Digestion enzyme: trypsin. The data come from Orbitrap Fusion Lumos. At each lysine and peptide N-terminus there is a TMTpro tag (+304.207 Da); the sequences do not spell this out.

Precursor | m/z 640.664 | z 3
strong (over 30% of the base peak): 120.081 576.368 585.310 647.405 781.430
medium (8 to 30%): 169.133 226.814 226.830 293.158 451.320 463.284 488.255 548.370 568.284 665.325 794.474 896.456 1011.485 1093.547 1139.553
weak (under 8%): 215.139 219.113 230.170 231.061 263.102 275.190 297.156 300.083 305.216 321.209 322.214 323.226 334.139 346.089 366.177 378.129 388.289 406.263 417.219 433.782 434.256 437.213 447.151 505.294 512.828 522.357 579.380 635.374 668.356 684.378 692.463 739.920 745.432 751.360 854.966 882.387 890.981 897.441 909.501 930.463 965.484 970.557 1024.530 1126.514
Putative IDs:
#1 TGIAFDDS(+27.99)PVPAQNR (confidence 0.90)
Formula: C77[13C]7H131N21[15N]2O28; Bond coverage: 12 of 14; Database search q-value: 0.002
Peak annotations: 120.081 (F immonium); 219.113 (int(AF)); 231.061 (int(DD)); 263.102 (int(FD)); 293.158 (y5(2+)); 297.156 (int(PAQ)); 305.216 (cleaved tag); 334.139 (int(AFD)); 346.089 (int(DDS(+27.99))); 378.129 (int(FDD)); 406.263 (b1); 417.219 (y3); 463.284 (b2); 488.255 (y4); 548.370 (a3); 568.284 (y5-17); 576.368 (b3); 585.310 (y5); 647.405 (b4); 684.378 (y6); 781.430 (y7); 794.474 (b5); 896.456 (y8); 909.501 (b6); 1011.485 (y9); 1024.530 (b7); 1126.514 (y10); 1139.553 (b8)